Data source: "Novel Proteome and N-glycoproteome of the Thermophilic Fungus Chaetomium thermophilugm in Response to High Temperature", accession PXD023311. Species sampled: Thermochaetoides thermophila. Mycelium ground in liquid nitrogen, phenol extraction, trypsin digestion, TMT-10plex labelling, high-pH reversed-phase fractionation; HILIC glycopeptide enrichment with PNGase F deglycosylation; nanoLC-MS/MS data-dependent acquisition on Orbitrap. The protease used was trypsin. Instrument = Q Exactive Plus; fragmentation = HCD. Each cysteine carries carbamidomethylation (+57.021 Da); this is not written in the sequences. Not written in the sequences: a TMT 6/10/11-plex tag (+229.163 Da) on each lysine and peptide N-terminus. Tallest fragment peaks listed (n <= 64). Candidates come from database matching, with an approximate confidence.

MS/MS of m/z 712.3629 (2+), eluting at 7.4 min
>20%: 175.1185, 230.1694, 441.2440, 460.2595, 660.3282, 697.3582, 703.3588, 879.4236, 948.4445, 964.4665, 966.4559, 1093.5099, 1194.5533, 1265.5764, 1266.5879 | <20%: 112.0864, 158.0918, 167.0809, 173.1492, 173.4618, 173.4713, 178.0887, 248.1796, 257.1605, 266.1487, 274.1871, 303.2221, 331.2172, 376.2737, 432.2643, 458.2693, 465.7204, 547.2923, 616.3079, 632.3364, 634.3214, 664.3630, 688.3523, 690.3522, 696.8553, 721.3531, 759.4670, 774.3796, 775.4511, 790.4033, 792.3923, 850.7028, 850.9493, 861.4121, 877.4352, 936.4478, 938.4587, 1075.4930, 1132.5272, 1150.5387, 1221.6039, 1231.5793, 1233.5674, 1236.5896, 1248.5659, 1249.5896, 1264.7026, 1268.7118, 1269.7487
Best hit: TESSSASSPSVR (prob. 99%)
Modified residues: only the fixed ones; Monoisotopic mass: 1422.7153 Da; Precursor mass error: -2.9 ppm; Intensity explained: 58%; Backbone bonds with an ion: 10 of 11; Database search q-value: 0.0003; Stretches of unproven order: P9-S10
Explained peaks:
| m/z | ion |
|---|---|
| 703.3588 | precursor-H2O(2+) |
| 966.4559 | b8 |
| 175.1185 | y1 |
| 964.4665 | y10 |
| 230.1694 | intact tag |
| 1093.5099 | y11 |
| 441.2440 | y4-NH3 |
| 879.4236 | b7 |
| 460.2595 | b2 |
| 948.4445 | b8-H2O |
| 1150.5387 | b10 |
| 792.3923 | b6 |
| 331.2172 | b1 |
| 877.4352 | y9 |
| 721.3531 | b5 |
| 458.2693 | y4 |
| 547.2923 | b3 |
| 938.4587 | a8 |
| 432.2643 | a2 |
| 790.4033 | y8 |
| 303.2221 | a1 |
| 861.4121 | b7-H2O |
| 257.1605 | y2-NH3 |
| 634.3214 | b4 |
| 616.3079 | b4-H2O |
| 774.3796 | b6-H2O |
| 1132.5272 | b10-H2O |
| 274.1871 | y2 |
| 158.0918 | y1-NH3 |
| 632.3364 | y6 |
| 1075.4930 | y11-H2O |
| 112.0864 | Imm-R-NH3 |